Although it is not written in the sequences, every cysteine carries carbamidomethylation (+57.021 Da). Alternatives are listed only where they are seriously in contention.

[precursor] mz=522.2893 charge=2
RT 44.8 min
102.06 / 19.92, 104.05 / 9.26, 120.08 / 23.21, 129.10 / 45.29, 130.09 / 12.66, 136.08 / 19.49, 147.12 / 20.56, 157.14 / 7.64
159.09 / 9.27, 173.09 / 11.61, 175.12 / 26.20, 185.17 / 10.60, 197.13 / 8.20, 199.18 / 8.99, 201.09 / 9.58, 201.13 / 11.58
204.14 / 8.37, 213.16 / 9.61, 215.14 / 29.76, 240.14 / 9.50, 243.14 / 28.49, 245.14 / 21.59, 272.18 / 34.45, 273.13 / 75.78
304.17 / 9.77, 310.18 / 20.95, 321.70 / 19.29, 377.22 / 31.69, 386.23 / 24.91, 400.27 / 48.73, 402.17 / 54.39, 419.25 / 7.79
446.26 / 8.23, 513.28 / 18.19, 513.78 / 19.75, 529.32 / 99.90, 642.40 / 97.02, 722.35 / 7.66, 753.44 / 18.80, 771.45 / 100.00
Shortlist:
#1 (+27.99)-MIEIEKPR	likely
Peak annotations:
102.06 / 19.92 immonium E, 104.05 / 9.26 immonium M, 120.08 / 23.21 ?, 129.10 / 45.29 ?, 130.09 / 12.66 ?, 136.08 / 19.49 ?, 147.12 / 20.56 ?, 157.14 / 7.64 ?
159.09 / 9.27 ?, 173.09 / 11.61 ?, 175.12 / 26.20 y1, 185.17 / 10.60 ?, 197.13 / 8.20 ?, 199.18 / 8.99 ?, 201.09 / 9.58 ?, 201.13 / 11.58 ?
204.14 / 8.37 ?, 213.16 / 9.61 ?, 215.14 / 29.76 internal-IE-CO, 240.14 / 9.50 ?, 243.14 / 28.49 internal-IE, 245.14 / 21.59 a2, 272.18 / 34.45 y2, 273.13 / 75.78 b2
304.17 / 9.77 ?, 310.18 / 20.95 ?, 321.70 / 19.29 y5++, 377.22 / 31.69 y6-H2O++, 386.23 / 24.91 y6++, 400.27 / 48.73 y3, 402.17 / 54.39 b3, 419.25 / 7.79 ?
446.26 / 8.23 ?, 513.28 / 18.19 prec-H2O++, 513.78 / 19.75 prec-NH3++, 529.32 / 99.90 y4, 642.40 / 97.02 y5, 722.35 / 7.66 ?, 753.44 / 18.80 y6-H2O, 771.45 / 100.00 y6

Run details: Recorded for this sample: material: bacterial cells; medium: meat simulation medium; time: exponential growth phase. Protease: trypsin. Precursors were fragmented using HCD; instrument: Q Exactive HF-X.